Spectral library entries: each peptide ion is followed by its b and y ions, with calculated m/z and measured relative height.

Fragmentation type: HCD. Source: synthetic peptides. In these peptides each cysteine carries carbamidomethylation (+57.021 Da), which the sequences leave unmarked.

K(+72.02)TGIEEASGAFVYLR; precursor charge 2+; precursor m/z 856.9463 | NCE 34
175.119 26 y1
288.203 9 y2
302.171 44 b2
359.193 54 b3
401.203 6 b7(2+)
451.266 20 y3
472.277 10 b4
550.335 8 y4
601.319 2 b5
697.403 12 y5
713.348 1 b13(2+)
730.362 2 b6
768.440 7 y6
801.399 1 b7
825.462 31 y7
912.494 56 y8
983.531 63 y9
1112.573 58 y10
1241.616 100 y11
1354.700 14 y12
1411.722 68 y13
1512.769 20 y14

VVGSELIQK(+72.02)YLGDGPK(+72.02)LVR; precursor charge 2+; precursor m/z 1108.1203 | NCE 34
175.119 17 y1
199.144 6 b2
256.166 3 b3
274.187 6 y2
343.198 2 b4
387.271 5 y3
472.240 5 b5
585.324 8 b6
684.440 6 y5
698.408 3 b7
741.462 100 y6
826.467 2 b8
856.489 7 y7
913.510 33 y8
1026.583 27 b9
1026.594 27 y9
1189.646 37 b10
1189.658 37 y10
1389.774 24 y11
1517.832 27 y12
1630.916 13 y13
1744.000 4 y14
1873.043 1 y15

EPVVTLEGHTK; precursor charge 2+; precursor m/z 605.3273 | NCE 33
147.113 5 y1
227.103 4 b2
248.160 8 y2
326.171 3 b3
342.687 1 y6(2+)
385.219 7 y3
393.211 3 y7(2+)
425.239 3 b4
442.241 20 y4
442.745 5 y8(2+)
492.280 1 y9(2+)
526.287 1 b5
540.806 3 y10(2+)
571.283 23 y5
639.371 1 b6
684.367 36 y6
768.414 6 b7
785.415 100 y7
884.484 40 y8
962.494 1 b9
983.552 17 y9
1063.542 1 b10
1080.605 1 y10

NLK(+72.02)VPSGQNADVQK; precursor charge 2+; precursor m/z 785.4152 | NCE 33
147.113 7 y1
228.134 7 b2
275.171 2 y2
374.240 3 y3
428.250 95 b3
489.267 4 y4
522.259 5 y10(2+)
527.319 4 b4
560.304 4 y5
674.347 5 y6
859.427 7 y8
946.459 5 y9
1043.512 100 y10
1142.580 21 y11
1342.696 5 y12

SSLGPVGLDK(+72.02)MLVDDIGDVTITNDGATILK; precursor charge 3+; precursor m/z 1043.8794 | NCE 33
147.113 12 y1
175.071 2 b2
187.144 12 y3(2+)
260.197 22 y2
288.155 2 b3
345.177 8 b4
373.281 12 y3
442.230 2 b5
474.329 22 y4
513.777 6 b10(2+)
523.298 9 y10(2+)
541.298 18 b6
545.366 5 y5
579.297 3 b11(2+)
598.320 5 b7
602.387 34 y6
635.839 4 b12(2+)
685.373 4 b13(2+)
711.404 11 b8
717.414 15 y7
800.400 1 b15(2+)
826.430 8 b9
831.457 34 y8
932.505 100 y9
1026.547 21 b10
1045.589 49 y10
1052.546 2 y20(2+)
1146.636 92 y11
1157.587 29 b11
1245.705 15 y12
1270.671 18 b12
1360.732 11 y13
1369.740 10 b13
1417.753 39 y14
1484.766 4 b14
1530.837 2 y15
1599.793 14 b15
1645.864 2 y16
1712.878 2 b16
1760.891 4 y17
1884.926 1 b18

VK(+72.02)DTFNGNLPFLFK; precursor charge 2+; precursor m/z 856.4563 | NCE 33
147.113 21 y1
294.181 35 y2
300.192 43 b2
407.265 16 y3
415.219 22 b3
516.266 7 b4
554.334 6 y4
651.386 100 y5
663.335 3 b5
764.471 11 y6
783.404 2 b13(2+)
834.399 2 b7
878.513 3 y7
935.535 22 y8
1049.578 25 y9
1061.526 6 b9
1196.646 16 y10
1297.694 16 y11
1412.721 28 y12
1418.731 7 b12